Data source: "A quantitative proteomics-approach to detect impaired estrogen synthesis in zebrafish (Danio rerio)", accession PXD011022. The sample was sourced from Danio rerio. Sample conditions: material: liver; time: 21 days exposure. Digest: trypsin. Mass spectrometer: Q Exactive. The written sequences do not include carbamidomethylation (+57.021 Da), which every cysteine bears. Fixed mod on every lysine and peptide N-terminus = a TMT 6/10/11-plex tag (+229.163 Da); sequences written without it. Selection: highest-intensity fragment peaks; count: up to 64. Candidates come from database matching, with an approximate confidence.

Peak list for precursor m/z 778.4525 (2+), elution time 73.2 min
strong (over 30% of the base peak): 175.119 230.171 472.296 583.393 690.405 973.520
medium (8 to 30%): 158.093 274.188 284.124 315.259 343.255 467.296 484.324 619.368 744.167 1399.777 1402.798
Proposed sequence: IEFAPADVPLVR - 0.99
Calculated mass: 1554.8973 Da
Mass error: -4.4 ppm
Share of listed intensity explained: 91%
Cleavages seen: 8 of 11
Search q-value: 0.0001
Organism: Danio rerio
Labelled peaks:
| m/z | ion |
|---|---|
| 583.393 | y5 |
| 230.171 | tag ion |
| 472.296 | b2 |
| 175.119 | y1 |
| 973.520 | b7 |
| 690.405 | b4 |
| 284.124 | internal-PAD |
| 484.324 | y4 |
| 315.259 | a1 |
| 619.368 | b3 |
| 343.255 | b1 |
| 467.296 | y4-NH3 |
| 158.093 | y1-NH3 |
| 274.188 | y2 |